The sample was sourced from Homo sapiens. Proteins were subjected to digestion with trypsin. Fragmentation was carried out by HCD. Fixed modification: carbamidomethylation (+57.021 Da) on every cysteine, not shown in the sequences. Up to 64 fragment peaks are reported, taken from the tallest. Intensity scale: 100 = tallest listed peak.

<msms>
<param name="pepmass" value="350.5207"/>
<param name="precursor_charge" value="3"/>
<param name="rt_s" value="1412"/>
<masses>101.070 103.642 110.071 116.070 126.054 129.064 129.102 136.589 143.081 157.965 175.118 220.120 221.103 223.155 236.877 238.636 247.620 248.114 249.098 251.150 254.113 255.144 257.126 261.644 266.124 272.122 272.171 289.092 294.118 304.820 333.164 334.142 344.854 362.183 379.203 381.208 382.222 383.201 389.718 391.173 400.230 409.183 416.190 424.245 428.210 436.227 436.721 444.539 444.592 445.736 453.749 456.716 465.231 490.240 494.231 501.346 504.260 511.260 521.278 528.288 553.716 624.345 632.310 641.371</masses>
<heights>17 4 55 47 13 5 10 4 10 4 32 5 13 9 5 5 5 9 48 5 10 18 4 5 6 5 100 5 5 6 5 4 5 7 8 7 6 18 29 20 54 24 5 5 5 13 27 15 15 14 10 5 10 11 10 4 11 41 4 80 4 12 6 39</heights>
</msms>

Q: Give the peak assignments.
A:
ion	m/z
y1 +R	175.12
y2 +P	272.17
y2++	136.59
y3 +Q	400.23
y4 +Q	528.29
y5 +I	641.37
y6++ +H	389.72
y7++ +Q	453.75
b2 +[Acetyl]-TQ	272.12
b3 +H	409.18
y2-NH3	255.14
y3-H2O	382.22
y3-NH3	383.20
y4-NH3	511.26
y5-NH3	624.35
y6-NH3++	381.21
b2-H2O	254.11
b3-H2O	391.17
b4-H2O	504.26
b5-H2O	632.31
a1	116.07
HI-CO internal	223.16
HI internal	251.15
QH internal	266.12
imm(Q)	101.07
imm(H)	110.07

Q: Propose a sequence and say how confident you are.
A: [Acetyl]-TQHIQQPR - 0.99